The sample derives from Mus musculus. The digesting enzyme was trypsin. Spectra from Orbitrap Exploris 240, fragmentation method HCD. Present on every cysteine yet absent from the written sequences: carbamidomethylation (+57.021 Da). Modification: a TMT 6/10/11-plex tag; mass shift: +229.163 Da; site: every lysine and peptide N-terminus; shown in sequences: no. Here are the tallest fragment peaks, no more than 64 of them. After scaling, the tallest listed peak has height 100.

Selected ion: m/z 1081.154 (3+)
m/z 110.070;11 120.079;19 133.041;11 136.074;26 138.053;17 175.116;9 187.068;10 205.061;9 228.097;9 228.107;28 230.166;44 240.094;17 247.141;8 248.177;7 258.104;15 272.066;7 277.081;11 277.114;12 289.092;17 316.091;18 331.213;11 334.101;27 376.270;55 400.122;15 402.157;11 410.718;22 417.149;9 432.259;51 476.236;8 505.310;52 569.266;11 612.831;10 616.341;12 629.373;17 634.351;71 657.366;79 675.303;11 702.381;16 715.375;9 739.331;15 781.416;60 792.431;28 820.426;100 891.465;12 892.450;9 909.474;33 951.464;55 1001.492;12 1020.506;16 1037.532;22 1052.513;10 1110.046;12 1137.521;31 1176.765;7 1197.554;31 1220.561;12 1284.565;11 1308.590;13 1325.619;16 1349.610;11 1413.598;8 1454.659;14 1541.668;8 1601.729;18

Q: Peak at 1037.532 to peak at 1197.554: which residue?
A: The gap comes to 160.022. The residue that fits is cysteine (C) with carbamidomethylation, residue mass 160.031.

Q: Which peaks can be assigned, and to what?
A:
y1 376.270
y2 505.310
y3 634.351
y4 781.416
y5 909.474
y6 1037.532
y7 1197.554
y8 1325.619
y9 1454.659
y10 1601.729
b1 331.213
b2 432.259
b4 657.366
b5 820.426
b6 951.464
b8 1137.521
b9 1284.565
b10 1413.598
b11 1541.668
y3-H2O 616.341
y5-H2O 891.465
y5-NH3 892.450
y6-NH3 1020.506
y8-NH3 1308.590
b9-CH4SO 1220.561
b10-CH4SO 1349.610
a4 629.373
a5 792.431
internal EG 187.068
internal GM(ox) 205.061
internal EQ-H2O 240.094
internal VF 247.141
internal EQ 258.104
internal M(ox)E 277.081
internal FE 277.114
internal QC 289.092
internal EGM(ox)-H2O 316.091
internal EGM(ox) 334.101
internal QCQ 417.149
Imm-F 120.079
Imm-C(cam) 133.041
Imm-Y 136.074
tag ion 230.166

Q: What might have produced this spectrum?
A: TTPQYMEGM(ox)EQVFEQCQQFEEK, 99%

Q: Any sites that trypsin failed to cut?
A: The peptide contains none.